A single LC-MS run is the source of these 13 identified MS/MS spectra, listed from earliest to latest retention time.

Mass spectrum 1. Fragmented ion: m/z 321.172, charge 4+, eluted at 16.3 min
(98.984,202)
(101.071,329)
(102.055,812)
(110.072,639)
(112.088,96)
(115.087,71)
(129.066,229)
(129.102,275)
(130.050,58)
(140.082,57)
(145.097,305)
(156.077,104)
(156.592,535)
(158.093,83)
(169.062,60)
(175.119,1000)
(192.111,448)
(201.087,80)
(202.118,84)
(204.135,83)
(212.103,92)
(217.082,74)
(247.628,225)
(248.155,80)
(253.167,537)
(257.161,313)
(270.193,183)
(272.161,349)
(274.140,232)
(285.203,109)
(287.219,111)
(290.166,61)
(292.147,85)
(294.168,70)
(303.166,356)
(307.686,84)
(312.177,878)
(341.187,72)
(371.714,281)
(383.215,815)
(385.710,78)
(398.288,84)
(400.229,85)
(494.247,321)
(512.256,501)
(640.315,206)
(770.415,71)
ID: LRKDEGAEAHR
ID confidence: firm, 99%
Ions assigned:
101.071: internal GA-28
102.055: imm. E
110.072: imm. H
112.088: imm. R-17
129.066: internal GA
156.592: y2^2
158.093: y1-17
175.119: y1
192.111: y3^2
201.087: internal AE
247.628: y4-18^2
248.155: b4-18^2
253.167: b2-17
257.161: b4^2
270.193: b2
285.203: internal RK
292.147: y5^2
294.168: y2-18
312.177: y2
341.187: b6-18^2
383.215: y3
385.710: b7^2
398.288: b3
400.229: internal RKD
494.247: y4-18
512.256: y4
640.315: y6
770.415: b7

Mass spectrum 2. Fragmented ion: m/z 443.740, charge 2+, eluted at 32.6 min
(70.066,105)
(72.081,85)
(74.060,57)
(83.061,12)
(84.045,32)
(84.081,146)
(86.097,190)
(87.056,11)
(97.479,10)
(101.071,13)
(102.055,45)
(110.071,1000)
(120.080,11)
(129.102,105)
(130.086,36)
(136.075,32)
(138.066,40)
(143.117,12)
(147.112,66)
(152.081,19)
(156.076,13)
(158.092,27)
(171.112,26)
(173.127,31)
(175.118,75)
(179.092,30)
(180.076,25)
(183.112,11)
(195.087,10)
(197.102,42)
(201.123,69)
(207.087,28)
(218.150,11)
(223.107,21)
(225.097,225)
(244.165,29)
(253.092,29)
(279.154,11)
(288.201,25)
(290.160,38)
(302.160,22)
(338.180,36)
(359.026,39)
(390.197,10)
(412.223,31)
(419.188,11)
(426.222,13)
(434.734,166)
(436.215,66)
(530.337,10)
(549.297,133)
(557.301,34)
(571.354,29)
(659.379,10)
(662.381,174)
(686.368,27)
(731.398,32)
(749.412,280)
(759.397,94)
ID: HSILSSSR
ID confidence: firm, 99%
Ions assigned:
86.097: imm. L/I
110.071: imm. H
158.092: y1-17
173.127: internal SI-28
175.118: y1
183.112: internal SI-18
197.102: a2
201.123: internal SI
207.087: b2-18
225.097: b2
338.180: b3
419.188: y4-17
434.734: parent-18^2
436.215: y4
549.297: y5
662.381: y6
731.398: y7-18
749.412: y7

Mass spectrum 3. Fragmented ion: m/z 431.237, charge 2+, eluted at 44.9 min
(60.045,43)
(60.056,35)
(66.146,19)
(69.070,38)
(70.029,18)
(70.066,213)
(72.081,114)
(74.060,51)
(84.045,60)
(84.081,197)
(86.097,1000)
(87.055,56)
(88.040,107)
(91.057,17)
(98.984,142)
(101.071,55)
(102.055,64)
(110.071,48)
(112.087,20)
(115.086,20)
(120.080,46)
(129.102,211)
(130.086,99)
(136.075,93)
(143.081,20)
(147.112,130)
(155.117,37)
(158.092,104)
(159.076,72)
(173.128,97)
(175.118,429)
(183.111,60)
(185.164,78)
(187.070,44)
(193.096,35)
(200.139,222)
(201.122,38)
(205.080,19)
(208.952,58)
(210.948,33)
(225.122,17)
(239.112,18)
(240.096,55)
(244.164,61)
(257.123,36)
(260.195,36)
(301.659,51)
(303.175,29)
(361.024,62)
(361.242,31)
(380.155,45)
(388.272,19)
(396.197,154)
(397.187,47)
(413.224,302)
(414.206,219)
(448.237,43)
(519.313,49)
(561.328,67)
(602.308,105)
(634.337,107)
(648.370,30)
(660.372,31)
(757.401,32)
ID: NLDSATLK
ID confidence: firm, 98%
Ions assigned:
60.045: imm. S
74.060: imm. T
84.081: imm. K-17
86.097: imm. L/I
87.055: a1
88.040: imm. D
129.102: y1-18
130.086: y1-17
147.112: y1
200.139: a2
260.195: y2
361.242: y3
519.313: y5
634.337: y6

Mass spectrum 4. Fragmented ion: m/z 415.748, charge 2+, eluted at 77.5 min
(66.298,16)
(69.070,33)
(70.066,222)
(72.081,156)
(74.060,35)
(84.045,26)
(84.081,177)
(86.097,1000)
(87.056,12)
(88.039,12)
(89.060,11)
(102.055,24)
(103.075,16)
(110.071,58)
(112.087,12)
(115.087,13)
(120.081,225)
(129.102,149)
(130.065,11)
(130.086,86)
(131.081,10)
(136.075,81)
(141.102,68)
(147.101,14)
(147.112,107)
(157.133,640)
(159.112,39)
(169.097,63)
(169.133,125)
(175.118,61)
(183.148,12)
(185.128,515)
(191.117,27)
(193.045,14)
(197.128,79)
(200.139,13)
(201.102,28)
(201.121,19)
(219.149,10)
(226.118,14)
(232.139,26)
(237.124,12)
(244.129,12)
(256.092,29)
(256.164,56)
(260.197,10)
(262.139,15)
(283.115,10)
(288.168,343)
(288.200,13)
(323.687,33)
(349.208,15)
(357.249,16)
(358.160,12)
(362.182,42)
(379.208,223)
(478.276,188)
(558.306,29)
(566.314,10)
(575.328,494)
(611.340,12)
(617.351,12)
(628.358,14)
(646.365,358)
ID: AIAPVFGR
ID confidence: firm, 99%
Ions assigned:
70.066: imm. P
72.081: imm. V
86.097: imm. L/I
112.087: imm. R-17
120.081: imm. F
141.102: internal AP-28
157.133: a2
169.097: internal AP
169.133: internal PV-28
175.118: y1
185.128: b2
197.128: internal PV
232.139: y2
256.164: b3
288.168: y5^2
323.687: y6^2
362.182: y3-17
379.208: y3
478.276: y4
558.306: y5-17
575.328: y5
646.365: y6

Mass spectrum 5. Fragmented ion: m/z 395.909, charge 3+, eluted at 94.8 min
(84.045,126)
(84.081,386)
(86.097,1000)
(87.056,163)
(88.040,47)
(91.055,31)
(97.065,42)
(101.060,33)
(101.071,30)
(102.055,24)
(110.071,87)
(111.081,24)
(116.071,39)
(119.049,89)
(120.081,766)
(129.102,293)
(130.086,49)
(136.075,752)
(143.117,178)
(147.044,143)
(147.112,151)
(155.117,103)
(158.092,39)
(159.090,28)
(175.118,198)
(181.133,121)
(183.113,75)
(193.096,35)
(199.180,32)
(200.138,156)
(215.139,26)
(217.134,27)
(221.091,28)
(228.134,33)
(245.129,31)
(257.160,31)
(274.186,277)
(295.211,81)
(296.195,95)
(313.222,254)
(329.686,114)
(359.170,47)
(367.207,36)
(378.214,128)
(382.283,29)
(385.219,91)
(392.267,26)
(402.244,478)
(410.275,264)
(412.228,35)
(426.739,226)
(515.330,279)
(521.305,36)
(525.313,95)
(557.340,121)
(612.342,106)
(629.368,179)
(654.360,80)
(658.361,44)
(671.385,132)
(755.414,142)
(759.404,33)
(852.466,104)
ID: KLAPFNIQVR
ID confidence: firm, 98%
Ions assigned:
84.045: imm. Q-17
84.081: imm. K-17
86.097: imm. L/I
87.056: imm. N
101.071: imm. Q
120.081: imm. F
158.092: y1-17
175.118: y1
200.138: internal NI-28
217.134: internal PF-28
228.134: internal NI
245.129: internal PF
257.160: y2-17
274.186: y2
295.211: b3-18
296.195: b3-17
313.222: b3
359.170: internal PFN
382.283: a4
385.219: y3-17
392.267: b4-18
402.244: y3
410.275: b4
515.330: y4
557.340: b5
612.342: y5-17
629.368: y5
654.360: b6-17
671.385: b6
Another precursor seems to contribute: YGLPPHFNIK/3 at m/z 395.89, with y1 147.112, b2 221.091, y4 521.305, y5 658.361, y6 755.414, y7 852.466

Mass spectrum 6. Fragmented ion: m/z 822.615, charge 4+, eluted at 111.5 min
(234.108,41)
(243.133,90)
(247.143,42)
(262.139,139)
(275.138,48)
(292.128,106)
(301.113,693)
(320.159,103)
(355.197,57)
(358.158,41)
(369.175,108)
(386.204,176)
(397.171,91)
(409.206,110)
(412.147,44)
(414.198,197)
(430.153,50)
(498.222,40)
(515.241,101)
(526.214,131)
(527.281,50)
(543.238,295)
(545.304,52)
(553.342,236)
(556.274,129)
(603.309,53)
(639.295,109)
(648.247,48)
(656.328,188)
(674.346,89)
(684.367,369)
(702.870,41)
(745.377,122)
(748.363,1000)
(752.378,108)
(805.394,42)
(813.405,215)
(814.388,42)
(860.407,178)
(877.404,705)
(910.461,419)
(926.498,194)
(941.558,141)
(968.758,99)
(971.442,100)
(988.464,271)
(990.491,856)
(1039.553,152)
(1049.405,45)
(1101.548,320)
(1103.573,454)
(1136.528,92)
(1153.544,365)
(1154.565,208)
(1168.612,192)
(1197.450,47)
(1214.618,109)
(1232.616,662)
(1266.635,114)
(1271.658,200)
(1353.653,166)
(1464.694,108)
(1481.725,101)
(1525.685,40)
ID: GYVTDM[Oxidation]QHYQEM[Oxidation]YQQSINEPEKFFDK
ID confidence: good, 90%
Ions assigned:
262.139: y2
320.159: b3
355.197: internal PEK
409.206: y3
556.274: y4
684.367: y5
805.394: y13^2
813.405: y6
910.461: y7
1136.528: y9-17
1153.544: y9
1266.635: y10
1353.653: y11
1464.694: y12-17
1481.725: y12

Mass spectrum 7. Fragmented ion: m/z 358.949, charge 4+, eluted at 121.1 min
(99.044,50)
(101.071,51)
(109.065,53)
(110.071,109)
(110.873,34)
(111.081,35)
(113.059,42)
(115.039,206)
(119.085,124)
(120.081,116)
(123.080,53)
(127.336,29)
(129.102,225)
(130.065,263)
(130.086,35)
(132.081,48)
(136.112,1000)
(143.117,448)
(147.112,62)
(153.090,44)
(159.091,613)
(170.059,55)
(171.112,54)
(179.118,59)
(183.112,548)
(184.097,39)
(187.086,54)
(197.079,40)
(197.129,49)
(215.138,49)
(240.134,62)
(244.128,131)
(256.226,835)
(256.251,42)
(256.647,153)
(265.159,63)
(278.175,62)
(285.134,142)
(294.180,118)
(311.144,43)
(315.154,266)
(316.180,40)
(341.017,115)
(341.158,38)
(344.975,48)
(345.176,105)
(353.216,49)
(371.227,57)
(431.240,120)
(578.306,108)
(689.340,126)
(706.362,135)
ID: KELWGLQFHFK
ID confidence: firm, 99%
Ions assigned:
101.071: imm. Q
110.071: imm. H
120.081: imm. F
129.102: y1-18
130.086: y1-17
147.112: y1
159.091: imm. W
240.134: b2-18
294.180: y2
345.176: y5-17^2
353.216: b3-18
371.227: b3
431.240: y3
578.306: y4
689.340: y5-17
706.362: y5

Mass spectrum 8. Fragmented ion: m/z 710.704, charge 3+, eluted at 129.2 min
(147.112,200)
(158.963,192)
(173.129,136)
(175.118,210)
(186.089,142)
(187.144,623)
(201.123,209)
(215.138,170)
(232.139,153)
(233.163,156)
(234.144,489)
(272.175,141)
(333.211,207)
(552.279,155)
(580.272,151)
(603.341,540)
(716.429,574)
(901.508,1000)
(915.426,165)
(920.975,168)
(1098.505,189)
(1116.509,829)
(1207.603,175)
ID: FTFHPVDASNIGQLGNVVSK
ID confidence: good, 90%
Ions assigned:
147.112: y1
234.144: y2
333.211: y3
603.341: y6
716.429: y7
901.508: y9
915.426: b8
1098.505: b10-18
1116.509: b10

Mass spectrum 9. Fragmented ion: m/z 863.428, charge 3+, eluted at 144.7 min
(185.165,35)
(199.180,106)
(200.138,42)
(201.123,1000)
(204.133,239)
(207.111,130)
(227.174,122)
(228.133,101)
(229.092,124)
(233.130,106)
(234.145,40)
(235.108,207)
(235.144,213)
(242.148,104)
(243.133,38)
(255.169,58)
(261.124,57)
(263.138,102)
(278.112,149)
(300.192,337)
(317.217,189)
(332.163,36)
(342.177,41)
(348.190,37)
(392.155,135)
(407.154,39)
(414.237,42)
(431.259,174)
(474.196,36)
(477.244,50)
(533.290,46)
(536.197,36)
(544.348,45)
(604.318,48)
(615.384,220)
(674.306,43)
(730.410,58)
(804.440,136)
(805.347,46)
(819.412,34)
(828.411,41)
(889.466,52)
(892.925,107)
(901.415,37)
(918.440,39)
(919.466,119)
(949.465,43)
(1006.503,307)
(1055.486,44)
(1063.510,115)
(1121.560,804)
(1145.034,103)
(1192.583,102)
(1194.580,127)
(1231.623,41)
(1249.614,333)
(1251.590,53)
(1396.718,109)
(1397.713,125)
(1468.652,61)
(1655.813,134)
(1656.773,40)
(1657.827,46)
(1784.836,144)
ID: SIVYNNIEGSDFKPYMDALNIGK
ID confidence: firm, 99%
Ions assigned:
200.138: internal NI-28
201.123: b2
204.133: y2
228.133: internal NI
229.092: internal NN
233.130: internal PY-28
235.144: internal VY-28
243.133: internal IE
261.124: internal PY
263.138: internal VY
278.112: internal YN
300.192: b3
317.217: y3
342.177: internal NNI
392.155: internal YNN
407.154: internal GSDF
414.237: y4-17
431.259: y4
544.348: y5
615.384: y6
674.306: b6-17
730.410: y7
804.440: b7
819.412: y15-18^2
828.411: y15^2
892.925: y16^2
949.465: y17^2
1006.503: y18^2
1063.510: y19^2
1121.560: y10
1145.034: y20^2
1194.580: y21^2
1396.718: y12
1397.713: y12 isotope
1655.813: y15
1784.836: y16

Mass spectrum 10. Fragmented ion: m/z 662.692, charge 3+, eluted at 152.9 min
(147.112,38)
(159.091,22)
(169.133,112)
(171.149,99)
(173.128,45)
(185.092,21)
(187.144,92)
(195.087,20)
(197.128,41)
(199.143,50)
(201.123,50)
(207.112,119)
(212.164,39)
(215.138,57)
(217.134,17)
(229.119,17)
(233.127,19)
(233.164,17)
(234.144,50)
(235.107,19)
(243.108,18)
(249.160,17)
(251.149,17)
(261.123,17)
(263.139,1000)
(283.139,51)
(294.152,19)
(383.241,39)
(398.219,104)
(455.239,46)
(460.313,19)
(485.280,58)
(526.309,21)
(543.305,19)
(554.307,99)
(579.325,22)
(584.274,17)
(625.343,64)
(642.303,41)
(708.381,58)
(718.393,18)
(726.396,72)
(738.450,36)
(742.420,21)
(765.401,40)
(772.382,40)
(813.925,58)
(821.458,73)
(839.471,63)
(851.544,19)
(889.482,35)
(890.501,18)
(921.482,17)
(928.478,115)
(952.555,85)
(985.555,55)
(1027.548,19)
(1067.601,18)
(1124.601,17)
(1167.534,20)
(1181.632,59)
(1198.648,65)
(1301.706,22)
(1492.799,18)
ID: NQTLVEFSSELEILHVK
ID confidence: good, 90%
Ions assigned:
147.112: y1
243.108: b2
383.241: y3
738.450: y6
765.401: y13^2
851.544: y7
1067.601: y9
1301.706: y11

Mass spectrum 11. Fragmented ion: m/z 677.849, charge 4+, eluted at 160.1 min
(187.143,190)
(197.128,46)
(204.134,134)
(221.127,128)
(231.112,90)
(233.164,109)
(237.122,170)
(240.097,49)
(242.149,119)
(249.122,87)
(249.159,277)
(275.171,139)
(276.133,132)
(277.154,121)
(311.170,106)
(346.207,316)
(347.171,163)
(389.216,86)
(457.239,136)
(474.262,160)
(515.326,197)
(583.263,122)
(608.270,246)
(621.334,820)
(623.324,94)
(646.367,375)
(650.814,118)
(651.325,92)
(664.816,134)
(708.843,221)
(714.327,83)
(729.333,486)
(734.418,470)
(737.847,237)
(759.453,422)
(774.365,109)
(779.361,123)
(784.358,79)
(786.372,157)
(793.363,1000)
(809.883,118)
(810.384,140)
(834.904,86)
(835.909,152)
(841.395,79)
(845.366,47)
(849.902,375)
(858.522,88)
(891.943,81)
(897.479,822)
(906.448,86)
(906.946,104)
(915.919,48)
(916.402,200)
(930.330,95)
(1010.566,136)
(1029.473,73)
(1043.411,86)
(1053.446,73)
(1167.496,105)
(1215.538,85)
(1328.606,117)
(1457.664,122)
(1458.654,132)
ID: TYNEHIRDEGIEQLLYIFQAAGK
ID confidence: firm, 99%
Ions assigned:
204.134: y2
237.122: a2
242.149: internal QL
249.159: internal LY-28
275.171: y3
276.133: internal FQ
277.154: internal LY
311.170: y6^2
346.207: y4
347.171: internal FQA
389.216: internal IFQ
457.239: y5-17
474.262: y5
608.270: b10^2
621.334: y6
664.816: b11^2
729.333: b12^2
734.418: y7
784.358: b13-18^2
793.363: b13^2
841.395: b14-17^2
849.902: b14^2
897.479: y8
906.448: b15^2
906.946: b15^2 isotope
1010.566: y9
1029.473: b8
1215.538: b10
1328.606: b11
1457.664: b12

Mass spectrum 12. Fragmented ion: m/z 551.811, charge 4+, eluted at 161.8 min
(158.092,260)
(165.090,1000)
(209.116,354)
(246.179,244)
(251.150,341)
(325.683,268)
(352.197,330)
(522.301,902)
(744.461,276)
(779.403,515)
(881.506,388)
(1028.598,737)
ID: IHTAVQEVNAIFHQLGSLVK
ID confidence: good, 90%
Ions assigned:
246.179: y2
251.150: b2
325.683: b6^2
352.197: b3
522.301: b5
744.461: y7
779.403: b7

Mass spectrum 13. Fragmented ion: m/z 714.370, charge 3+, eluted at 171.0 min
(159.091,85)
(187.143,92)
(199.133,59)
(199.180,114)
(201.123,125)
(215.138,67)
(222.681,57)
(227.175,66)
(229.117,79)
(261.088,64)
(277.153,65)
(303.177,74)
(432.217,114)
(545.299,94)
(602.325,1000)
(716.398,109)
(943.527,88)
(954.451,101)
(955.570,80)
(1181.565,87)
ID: IYTNSFIDIMEVLGIEAGR
ID confidence: good, 90%
Ions assigned:
201.123: internal ID-28
229.117: internal ID
261.088: internal ME
277.153: b2
303.177: y3
432.217: y4
545.299: y5
602.325: y6
943.527: y9
954.451: b8
1181.565: b10-17

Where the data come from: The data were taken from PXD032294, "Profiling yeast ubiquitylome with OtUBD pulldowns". Species: Saccharomyces cerevisiae. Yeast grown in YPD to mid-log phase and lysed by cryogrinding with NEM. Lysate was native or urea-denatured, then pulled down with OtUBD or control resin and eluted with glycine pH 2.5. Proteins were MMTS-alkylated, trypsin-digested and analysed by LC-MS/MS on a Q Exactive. Conditions of this sample: material: whole cell lysate, affinity pulldown eluate; medium: YPD; time: mid-exponential phase. Enzyme used for proteolysis: trypsin. Spectra from Q Exactive.